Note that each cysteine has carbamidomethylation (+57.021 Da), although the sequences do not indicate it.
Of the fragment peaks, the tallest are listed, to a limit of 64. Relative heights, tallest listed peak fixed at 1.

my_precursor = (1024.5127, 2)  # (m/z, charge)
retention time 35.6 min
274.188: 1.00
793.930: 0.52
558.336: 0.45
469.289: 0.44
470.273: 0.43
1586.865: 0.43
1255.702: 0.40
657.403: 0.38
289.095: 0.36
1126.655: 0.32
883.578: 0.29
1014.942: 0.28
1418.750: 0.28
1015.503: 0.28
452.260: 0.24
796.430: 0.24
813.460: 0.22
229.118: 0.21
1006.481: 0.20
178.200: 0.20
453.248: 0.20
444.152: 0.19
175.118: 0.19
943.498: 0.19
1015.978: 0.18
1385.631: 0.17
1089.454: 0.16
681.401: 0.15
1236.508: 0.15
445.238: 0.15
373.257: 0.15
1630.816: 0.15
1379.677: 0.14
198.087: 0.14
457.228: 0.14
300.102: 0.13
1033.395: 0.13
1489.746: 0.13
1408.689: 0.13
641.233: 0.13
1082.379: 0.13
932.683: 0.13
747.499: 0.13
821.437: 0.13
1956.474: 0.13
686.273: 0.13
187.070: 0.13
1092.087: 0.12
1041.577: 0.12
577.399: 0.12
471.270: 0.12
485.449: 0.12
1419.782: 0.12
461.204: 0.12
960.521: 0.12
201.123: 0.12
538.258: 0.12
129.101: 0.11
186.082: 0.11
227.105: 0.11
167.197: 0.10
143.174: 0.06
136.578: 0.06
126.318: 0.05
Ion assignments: 558.336 = y5, 657.403 = y6, 883.578 = y8, 1126.655 = y10, 1255.702 = y11, 1418.750 = y12, 1586.865 = y14, 793.930 = y14++, 187.070 = b2, 129.101 = y1-H2O, 469.289 = y4-H2O, 470.273 = y4-NH3, 300.102 = b3-H2O, 444.152 = b5-H2O, 1033.395 = b10-NH3, 1015.503 = precursor-H2O++, 461.204 = internal PAYE
Match: EGMGSPAYEQDLIVASRPK (0.90)
Formula: C88H142N24O30S
Theoretical neutral mass: 2047.0044 Da
Precursor error: +3.1 ppm

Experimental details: The sample: run type: standard. The experiment used HCD for fragmentation. Sample: chemically synthesised peptides.